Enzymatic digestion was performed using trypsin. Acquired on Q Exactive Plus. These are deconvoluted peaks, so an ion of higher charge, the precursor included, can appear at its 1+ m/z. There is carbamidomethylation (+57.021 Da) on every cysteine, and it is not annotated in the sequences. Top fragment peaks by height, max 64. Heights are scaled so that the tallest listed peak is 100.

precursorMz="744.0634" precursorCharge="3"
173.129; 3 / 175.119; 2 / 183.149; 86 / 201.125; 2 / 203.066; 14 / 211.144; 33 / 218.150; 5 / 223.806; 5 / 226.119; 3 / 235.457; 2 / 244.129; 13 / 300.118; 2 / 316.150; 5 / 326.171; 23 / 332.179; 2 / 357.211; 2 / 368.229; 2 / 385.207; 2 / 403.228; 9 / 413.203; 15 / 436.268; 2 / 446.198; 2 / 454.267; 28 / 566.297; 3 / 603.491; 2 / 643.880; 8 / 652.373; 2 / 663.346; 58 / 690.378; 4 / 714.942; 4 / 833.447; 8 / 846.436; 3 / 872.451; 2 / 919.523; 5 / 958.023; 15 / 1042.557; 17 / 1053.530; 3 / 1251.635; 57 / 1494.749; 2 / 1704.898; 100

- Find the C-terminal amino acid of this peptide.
  That is lysine (K).

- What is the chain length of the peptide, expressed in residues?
  Peptide length = 21 residues.

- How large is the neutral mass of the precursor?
  By the relation M = (m/z − 1.00728) × 3, M is 2229.168 Da.

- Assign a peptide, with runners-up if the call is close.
  SDIPIPLDKPTGYGLPYGQAK - 99%

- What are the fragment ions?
  m/z 183.149: IP-CO internal
m/z 201.125: y2-NH3
m/z 203.066: b2
m/z 211.144: IP internal
m/z 218.150: y2
m/z 244.129: DK internal
m/z 316.150: b3
m/z 326.171: DIP internal
m/z 332.179: y6(2+)
m/z 357.211: LDK internal
m/z 385.207: a4
m/z 403.228: y4
m/z 413.203: b4
m/z 454.267: PLDK internal
m/z 566.297: y5
m/z 663.346: y6
m/z 690.378: y13(2+)
m/z 833.447: y8
m/z 958.023: y18(2+)
m/z 1042.557: b20(2+)
m/z 1053.530: y10
m/z 1251.635: y12
m/z 1494.749: y14
m/z 1704.898: y16